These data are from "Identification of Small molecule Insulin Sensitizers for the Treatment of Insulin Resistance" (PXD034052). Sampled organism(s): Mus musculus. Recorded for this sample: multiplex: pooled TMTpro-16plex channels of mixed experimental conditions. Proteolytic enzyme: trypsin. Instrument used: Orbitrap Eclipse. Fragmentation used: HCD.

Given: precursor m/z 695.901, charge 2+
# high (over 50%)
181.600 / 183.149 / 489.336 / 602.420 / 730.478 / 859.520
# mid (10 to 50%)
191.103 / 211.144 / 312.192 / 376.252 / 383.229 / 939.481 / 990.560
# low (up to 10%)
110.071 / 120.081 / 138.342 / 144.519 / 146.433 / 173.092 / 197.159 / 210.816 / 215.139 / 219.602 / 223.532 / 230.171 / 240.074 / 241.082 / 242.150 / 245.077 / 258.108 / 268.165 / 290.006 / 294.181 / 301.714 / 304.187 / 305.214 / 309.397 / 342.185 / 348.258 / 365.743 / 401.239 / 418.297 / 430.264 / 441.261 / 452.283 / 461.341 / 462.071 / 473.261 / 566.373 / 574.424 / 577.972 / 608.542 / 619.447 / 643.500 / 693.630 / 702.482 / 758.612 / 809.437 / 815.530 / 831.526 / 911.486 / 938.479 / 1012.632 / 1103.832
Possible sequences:
1. [+304.2071]-ALLQEMPLTA, probability 99%
PTMs: a TMTpro tag on the N-terminus | Molecular formula: C56[13C]7H108N12[15N]2O18S | Calculated monoisotopic mass: 1389.7862 Da | Bond coverage: 8 of 9 | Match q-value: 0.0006 | Species: Mus musculus | Neutral mass: 1389.787 Da | Termini: one end was not made by the enzyme
Interpreted peaks:
- b5, 859.520
- b2, 489.336
- b3, 602.420
- b4, 730.478
- internal-PL-CO, 183.149
- b1, 376.252
- internal-PL, 211.144
- b6, 990.560
- y2, 191.103
- internal-PLT, 312.192
- y4-H2O, 383.229
- a4, 702.482
- a5, 831.526
- internal-QE, 258.108
- a2, 461.341
- y4, 401.239
- cleaved tag, 305.214
- a1, 348.258
- a3, 574.424
- internal-LQ, 242.150
- internal-PLT-H2O, 294.181
- y2-H2O, 173.092
- internal-MPL, 342.185
- y3, 304.187
- internal-LT, 215.139